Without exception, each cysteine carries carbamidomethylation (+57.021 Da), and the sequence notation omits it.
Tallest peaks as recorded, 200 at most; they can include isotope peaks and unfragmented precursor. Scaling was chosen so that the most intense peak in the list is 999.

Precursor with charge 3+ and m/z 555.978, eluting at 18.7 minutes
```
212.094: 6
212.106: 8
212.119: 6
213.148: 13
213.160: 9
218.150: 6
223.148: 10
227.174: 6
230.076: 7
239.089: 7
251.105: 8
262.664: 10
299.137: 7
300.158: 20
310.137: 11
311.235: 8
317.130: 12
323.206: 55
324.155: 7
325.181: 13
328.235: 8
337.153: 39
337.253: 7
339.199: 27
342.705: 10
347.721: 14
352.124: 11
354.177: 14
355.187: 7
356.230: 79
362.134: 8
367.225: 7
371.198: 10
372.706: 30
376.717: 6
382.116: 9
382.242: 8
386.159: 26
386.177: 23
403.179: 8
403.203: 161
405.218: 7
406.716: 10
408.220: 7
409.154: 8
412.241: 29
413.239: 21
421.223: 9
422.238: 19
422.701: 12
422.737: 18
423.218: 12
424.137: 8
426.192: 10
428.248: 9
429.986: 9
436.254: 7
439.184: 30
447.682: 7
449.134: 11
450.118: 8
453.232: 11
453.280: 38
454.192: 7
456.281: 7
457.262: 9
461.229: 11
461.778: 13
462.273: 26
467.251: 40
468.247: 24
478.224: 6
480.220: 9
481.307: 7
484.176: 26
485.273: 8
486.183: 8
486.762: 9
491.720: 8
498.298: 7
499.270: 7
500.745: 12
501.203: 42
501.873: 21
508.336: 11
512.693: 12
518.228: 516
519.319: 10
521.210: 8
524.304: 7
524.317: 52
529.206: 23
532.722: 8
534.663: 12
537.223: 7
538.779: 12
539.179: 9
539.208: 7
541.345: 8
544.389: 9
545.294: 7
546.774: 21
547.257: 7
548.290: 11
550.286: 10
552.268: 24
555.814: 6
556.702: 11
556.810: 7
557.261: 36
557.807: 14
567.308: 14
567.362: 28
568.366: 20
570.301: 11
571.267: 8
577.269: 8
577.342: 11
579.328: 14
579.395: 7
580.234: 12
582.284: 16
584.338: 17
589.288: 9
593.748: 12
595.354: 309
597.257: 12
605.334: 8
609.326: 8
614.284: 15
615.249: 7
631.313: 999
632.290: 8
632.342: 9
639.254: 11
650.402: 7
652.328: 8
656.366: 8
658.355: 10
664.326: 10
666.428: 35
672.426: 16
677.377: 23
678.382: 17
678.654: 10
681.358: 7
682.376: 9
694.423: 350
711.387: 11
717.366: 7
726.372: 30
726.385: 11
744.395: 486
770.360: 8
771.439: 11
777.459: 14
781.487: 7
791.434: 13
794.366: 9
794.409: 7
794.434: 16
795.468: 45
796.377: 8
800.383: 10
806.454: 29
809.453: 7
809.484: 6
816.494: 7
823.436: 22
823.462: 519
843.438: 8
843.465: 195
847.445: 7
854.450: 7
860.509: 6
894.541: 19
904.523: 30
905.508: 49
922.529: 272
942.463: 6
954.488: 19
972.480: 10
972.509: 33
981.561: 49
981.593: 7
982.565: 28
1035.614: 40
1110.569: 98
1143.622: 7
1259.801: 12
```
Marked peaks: 403.203 = y(3) +NNR, 518.228 = y(4) +D, 631.313 = y(5) +L, 744.395 = y(6) +L, 372.706 = y(6)(2+), 843.465 = y(7) +V, 422.238 = y(7)(2+), 972.509 = y(8) +E, 486.762 = y(8)(2+), 356.230 = b(3) +KIN, 453.280 = b(4) +P, 524.317 = b(5) +A, 262.664 = b(5)(2+), 595.354 = b(6) +A, 694.423 = b(7) +V, 347.721 = b(7)(2+), 823.462 = b(8) +E, 412.241 = b(8)(2+), 922.529 = b(9) +V, 461.778 = b(9)(2+), 1035.614 = b(10) +L, 386.177 = y(3)-17, 501.203 = y(4)-17, 251.105 = y(4)-17(2+), 614.284 = y(5)-17, 726.385 = y(6)-18, 413.239 = y(7)-18(2+), 954.488 = y(8)-18, 339.199 = b(3)-17, 436.254 = b(4)-17, 577.342 = b(6)-18, 806.454 = b(8)-17, 904.523 = b(9)-18, 905.508 = b(9)-17, 328.235 = a(3), 567.362 = a(6), 666.428 = a(7), 795.468 = a(8), 894.541 = a(9), 213.160 = internal VL, 227.174 = internal LL, 230.076 = internal DN, 354.177 = internal NPAA, 468.247 = internal PAAVE, 567.308 = internal PAAVEV, 422.737 = y(7)(2+) isotope, 568.366 = a(6) isotope
Possible peptides:
  KINPAAVEVLLDNNR, 99%
Modified residues: none
Formula: C72H124N22O23
Calculated mass: 1664.9210 Da
Matched intensity: 73%
Backbone bonds with an ion: 10 of 14
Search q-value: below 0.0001
Precursor neutral mass: 1664.912 Da
Stretches of unproven order: K1-N3, N13-R15

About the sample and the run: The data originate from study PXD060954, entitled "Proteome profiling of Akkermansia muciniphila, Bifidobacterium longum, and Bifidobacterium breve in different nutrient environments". The sample was sourced from Akkermansia muciniphila ATCC BAA-835. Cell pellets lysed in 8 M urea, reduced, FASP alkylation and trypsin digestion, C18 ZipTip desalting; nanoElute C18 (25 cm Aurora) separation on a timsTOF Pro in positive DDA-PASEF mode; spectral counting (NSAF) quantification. Proteins were cut into peptides with trypsin. The instrument used was timsTOF Pro.